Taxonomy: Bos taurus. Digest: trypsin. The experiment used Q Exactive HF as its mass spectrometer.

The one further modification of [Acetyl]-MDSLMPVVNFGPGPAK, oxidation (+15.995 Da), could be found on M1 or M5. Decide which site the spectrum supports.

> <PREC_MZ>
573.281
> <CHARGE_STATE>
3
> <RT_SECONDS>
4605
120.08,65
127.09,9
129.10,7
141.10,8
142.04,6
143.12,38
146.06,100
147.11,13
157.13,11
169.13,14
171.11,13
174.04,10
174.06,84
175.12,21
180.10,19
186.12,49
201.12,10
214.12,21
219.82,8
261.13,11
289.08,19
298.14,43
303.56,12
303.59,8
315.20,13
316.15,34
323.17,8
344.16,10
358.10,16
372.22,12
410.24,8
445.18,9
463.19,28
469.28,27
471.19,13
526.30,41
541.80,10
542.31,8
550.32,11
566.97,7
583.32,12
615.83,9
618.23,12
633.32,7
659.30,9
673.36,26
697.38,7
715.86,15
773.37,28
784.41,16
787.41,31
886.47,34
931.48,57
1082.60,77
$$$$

Localized to M5: [Acetyl]-MDSLM[Oxidation]PVVNFGPGPAK. The signal assigned to b1 at 174.06 and b2 at 289.08 is compatible with M5 and not with M1.

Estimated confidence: confident
Fragment annotation: 120.08 (F immonium) | 129.10 (y1-H2O) | 146.06 (a1) | 147.11 (y1) | 174.06 (b1) | 186.12 (int(VN-CO)) | 201.12 (y2-NH3) | 214.12 (int(VN)) | 261.13 (int(LM[Oxidation])) | 289.08 (b2) | 298.14 (int(DSL-H2O)) | 315.20 (y3) | 316.15 (int(DSL)) | 344.16 (int(M[Oxidation]PV)) | 358.10 (b3-H2O) | 372.22 (y4) | 410.24 (int(PVVN)) | 463.19 (int(DSLM[Oxidation])) | 469.28 (y5) | 471.19 (b4-H2O) | 526.30 (y6) | 541.80 (y11(2+)) | 618.23 (b5-H2O) | 787.41 (y8) | 886.47 (y9) | 1082.60 (y11)